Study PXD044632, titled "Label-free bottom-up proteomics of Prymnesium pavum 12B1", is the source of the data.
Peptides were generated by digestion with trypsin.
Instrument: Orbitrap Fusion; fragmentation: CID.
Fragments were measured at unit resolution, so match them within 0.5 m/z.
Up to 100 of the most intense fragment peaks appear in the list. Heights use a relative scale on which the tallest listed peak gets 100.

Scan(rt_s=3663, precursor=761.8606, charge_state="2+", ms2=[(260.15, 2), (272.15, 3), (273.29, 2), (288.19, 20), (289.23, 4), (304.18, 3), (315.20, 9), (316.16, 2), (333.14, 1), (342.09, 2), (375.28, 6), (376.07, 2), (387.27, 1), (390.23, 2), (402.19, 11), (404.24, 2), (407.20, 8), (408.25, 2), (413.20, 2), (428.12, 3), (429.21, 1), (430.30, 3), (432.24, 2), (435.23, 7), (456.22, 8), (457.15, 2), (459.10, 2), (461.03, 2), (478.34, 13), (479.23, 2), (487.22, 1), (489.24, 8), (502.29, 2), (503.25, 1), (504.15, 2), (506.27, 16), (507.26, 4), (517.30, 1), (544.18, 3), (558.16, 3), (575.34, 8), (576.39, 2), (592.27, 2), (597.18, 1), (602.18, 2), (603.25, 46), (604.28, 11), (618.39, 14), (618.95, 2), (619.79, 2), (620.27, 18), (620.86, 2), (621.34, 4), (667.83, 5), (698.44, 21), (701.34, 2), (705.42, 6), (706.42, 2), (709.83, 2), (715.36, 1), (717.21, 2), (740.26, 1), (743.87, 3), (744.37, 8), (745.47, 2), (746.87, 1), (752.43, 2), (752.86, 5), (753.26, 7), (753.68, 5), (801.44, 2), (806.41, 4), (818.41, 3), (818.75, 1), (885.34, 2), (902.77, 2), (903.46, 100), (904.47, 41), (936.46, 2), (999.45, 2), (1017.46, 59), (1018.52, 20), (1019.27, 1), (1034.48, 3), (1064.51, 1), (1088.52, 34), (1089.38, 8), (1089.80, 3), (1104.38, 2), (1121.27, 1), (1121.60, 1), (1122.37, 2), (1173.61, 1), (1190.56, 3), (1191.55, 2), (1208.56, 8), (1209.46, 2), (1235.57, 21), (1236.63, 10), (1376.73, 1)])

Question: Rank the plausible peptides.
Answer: MGVFANPTSESSPAK (very high, 99%)

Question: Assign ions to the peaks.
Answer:
  288.19 b3
  315.20 y3
  402.19 y4
  407.20 a4
  435.23 b4
  478.34 a5
  489.24 y5
  506.27 b5
  507.26 b5+i
  592.27 a6
  603.25 b6-NH3
  604.28 b6-NH3+i
  618.39 y6
  620.27 b6
  667.83 y13²⁺
  705.42 y7
  706.42 y7+i
  752.86 precursor-H2O²⁺
  806.41 y8
  818.41 b8
  903.46 y9
  904.47 y9+i
  999.45 y10-H2O
  1017.46 y10
  1018.52 y10+i
  1034.48 b10
  1088.52 y11
  1089.38 y11+i
  1190.56 b12-H2O
  1208.56 b12
  1209.46 b12+i
  1235.57 y12
  1236.63 y12+i